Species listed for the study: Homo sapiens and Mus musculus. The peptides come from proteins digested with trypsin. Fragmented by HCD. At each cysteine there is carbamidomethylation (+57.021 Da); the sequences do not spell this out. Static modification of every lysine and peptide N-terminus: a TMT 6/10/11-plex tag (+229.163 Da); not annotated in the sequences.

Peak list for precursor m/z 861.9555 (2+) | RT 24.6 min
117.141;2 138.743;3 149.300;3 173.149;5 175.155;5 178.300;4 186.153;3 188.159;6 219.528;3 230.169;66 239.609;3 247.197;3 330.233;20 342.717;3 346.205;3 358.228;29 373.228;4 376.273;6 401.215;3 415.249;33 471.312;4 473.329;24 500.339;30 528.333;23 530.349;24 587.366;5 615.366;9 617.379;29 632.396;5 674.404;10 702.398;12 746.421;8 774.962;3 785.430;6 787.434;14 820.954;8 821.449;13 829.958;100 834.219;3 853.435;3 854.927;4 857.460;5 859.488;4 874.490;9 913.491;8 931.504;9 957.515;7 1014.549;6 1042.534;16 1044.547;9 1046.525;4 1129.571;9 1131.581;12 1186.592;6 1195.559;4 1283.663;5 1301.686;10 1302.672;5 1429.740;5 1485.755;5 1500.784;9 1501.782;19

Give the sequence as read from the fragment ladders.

Charge 2+ and m/z 861.9555 put the neutral mass of the precursor at 1721.896 Da.

From the C-terminus, the y series, with water plus one proton (19.018) as its origin:
y1 376.273: +357.255 = K(+229.16)
y2 473.329: +97.056 = P
y3 530.349: +57.020 = G
y4 617.379: +87.030 = S
y5 746.421: +129.042 = E
y6 874.490: +128.069 = Q
Beyond the last y ion, up to the whole peptide (MH+): 848.41 = unidentified residues

Series: b; read from: N-terminus; start: a proton (1.007):
b1 358.228: +357.221 = Q with the terminal +229.16
b2 415.249: +57.021 = G
b3 528.333: +113.084 = L/I
b4 615.366: +87.033 = S
b5 702.398: +87.032 = S

The complement of y 874.490 lies 147.02 from b 702.398: M(+15.99)

Sequence matched: QGISSM[Oxidation]QESGPK (theoretical mass 1721.902 Da). The masses do not tell L from I, so that choice is not read from the ladders.

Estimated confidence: high, 99%
Fragment matches: 829.958 [precursor-CH4SO²⁺], 230.169 [tag ion], 415.249 [b2], 500.339 [a3], 617.379 [y4], 358.228 [b1], 473.329 [y2], 530.349 [y3], 528.333 [b3], 330.233 [a1], 1042.534 [b8-CH4SO], 702.398 [b5], 1131.581 [y9-CH4SO], 674.404 [a5], 1301.686 [y11-CH4SO], 1129.571 [b9-CH4SO], 615.366 [b4], 1044.547 [y8-CH4SO], 874.490 [y6], 913.491 [b7-CH4SO], 746.421 [y5], 957.515 [y7-CH4SO], 1186.592 [b10-CH4SO], 376.273 [y1], 785.430 [b6-CH4SO], 587.366 [a4], 857.460 [y6-NH3], 853.435 [precursor-NH3²⁺]